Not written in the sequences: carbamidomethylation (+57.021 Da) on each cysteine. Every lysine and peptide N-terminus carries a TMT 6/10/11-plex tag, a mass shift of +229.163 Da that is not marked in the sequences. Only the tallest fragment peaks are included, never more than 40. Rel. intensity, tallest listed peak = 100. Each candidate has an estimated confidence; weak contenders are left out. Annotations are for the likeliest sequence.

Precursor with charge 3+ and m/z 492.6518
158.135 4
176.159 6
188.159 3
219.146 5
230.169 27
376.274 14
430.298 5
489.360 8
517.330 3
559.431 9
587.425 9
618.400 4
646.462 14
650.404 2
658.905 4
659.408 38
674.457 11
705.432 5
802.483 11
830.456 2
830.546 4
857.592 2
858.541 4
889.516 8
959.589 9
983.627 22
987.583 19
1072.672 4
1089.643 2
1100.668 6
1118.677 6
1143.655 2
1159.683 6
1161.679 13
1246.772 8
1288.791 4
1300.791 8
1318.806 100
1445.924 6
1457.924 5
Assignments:
- 376.274: y1 +K
- 489.360: y2 +I
- 618.400: y3 +E
- 705.432: y4 +S
- 802.483: y5 +P
- 889.516: y6 +S
- 587.425: b1 +K
- 674.457: b2 +S
- 858.541: b4 +PS
- 987.583: b5 +E
- 1100.668: b6 +I
- 559.431: a1
- 646.462: a2
- 830.546: a4
- 959.589: a5
- 1072.672: a6
- 230.169: tag ion
First choice: KSPSEIK
Estimated confidence: 99%
Formula: C58[13C]12H121N12[15N]3O18; Calculated mass: 1474.9328 Da; Error: +0.5 ppm; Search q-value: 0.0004; From protein: Calponin-homology (CH) domain-containing protein (NEMVEDRAFT_v1g239614, A7RNL3); Location: 1144-1150; Protein's organism: Nematostella vectensis; Measured neutral mass: 1474.934 Da

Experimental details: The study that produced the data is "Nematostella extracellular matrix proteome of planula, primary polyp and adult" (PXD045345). Taxonomy: Nematostella vectensis. Protease for the digest: trypsin. MS instrument: Q Exactive.